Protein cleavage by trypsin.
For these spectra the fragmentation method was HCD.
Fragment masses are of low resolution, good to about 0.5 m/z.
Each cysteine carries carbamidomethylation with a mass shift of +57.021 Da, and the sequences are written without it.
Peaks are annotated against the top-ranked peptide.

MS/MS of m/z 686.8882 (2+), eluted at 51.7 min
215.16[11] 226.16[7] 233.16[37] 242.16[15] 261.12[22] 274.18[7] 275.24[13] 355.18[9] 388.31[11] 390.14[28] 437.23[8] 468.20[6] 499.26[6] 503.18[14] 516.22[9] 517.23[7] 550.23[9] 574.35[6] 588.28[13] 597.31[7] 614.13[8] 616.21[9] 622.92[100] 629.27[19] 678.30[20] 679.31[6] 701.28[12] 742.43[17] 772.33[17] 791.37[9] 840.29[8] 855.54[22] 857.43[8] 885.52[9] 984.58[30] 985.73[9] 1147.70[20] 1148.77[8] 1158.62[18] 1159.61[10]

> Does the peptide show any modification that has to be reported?
No modifications to list.

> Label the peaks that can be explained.
* 388.31 = y(3) +QLK
* 588.28 = y(5) +AE
* 701.28 = y(6) +L
* 772.33 = y(7) +A
* 885.52 = y(8) +L
* 1158.62 = y(11) +SDA
* 215.16 = b(2) +TL
* 242.16 = y(2)-H2O
* 499.26 = y(4)-H2O
* 274.18 = a(3)
* 1159.61 = y(11) isotope

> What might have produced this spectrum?
TLSDALALAEQLK
Estimated confidence: 0.99

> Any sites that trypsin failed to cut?
It has none.